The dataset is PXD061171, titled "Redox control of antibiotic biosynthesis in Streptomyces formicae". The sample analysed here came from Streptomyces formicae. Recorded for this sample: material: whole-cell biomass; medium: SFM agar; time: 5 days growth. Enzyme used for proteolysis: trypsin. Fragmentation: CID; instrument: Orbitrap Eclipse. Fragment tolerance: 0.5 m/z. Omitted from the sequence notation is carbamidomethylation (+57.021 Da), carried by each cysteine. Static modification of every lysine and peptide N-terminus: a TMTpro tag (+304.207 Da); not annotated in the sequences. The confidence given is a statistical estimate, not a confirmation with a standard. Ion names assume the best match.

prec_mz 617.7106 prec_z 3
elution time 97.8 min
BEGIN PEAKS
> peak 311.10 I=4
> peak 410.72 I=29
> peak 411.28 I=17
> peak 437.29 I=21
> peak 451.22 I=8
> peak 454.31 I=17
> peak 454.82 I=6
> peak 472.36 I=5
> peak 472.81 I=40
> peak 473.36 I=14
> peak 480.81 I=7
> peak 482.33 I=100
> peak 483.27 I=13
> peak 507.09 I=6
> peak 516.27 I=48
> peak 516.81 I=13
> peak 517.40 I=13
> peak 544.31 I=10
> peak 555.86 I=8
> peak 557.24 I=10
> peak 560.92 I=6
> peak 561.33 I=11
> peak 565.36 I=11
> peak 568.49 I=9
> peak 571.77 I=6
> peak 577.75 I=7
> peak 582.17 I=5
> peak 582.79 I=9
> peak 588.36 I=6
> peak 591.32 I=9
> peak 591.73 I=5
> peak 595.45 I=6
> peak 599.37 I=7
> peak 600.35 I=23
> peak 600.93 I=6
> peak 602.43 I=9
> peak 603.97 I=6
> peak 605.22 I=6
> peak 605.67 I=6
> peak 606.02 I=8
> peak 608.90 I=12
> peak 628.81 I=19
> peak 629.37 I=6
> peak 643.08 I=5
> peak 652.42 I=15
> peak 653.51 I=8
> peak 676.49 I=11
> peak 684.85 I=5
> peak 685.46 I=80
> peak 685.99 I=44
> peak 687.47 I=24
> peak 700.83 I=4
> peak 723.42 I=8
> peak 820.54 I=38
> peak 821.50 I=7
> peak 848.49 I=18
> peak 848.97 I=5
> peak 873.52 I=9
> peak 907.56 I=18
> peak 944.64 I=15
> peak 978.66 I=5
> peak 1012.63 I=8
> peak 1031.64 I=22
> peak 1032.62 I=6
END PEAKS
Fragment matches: 482.33 y4, 595.45 y5, 652.42 y6, 723.42 y7, 820.54 y8, 410.72 y8(2+), 907.56 y9, 454.31 y9(2+), 978.66 y10, 582.79 y11(2+), 687.47 b4, 873.52 b5, 944.64 b6, 472.81 b6(2+), 1031.64 b7, 516.27 b7(2+), 600.35 b9(2+), 628.81 b10(2+), 685.46 b11(2+), 480.81 y10-H2O(2+), 555.86 b8-H2O(2+), 676.49 b11-H2O(2+), 588.36 a3, 483.27 y4+i, 653.51 y6+i, 821.50 y8+i, 1032.62 b7+i
Candidate: LVVAWASPAGLPPLR
Match confidence: 99%
Molecular formula: C82[13C]7H144N20[15N]2O20 | Explained intensity: 63% | Cleavages seen: 8 of 14 | Measured neutral mass: 1850.110 Da | Stretches of unproven order: L1-A4, P12-R15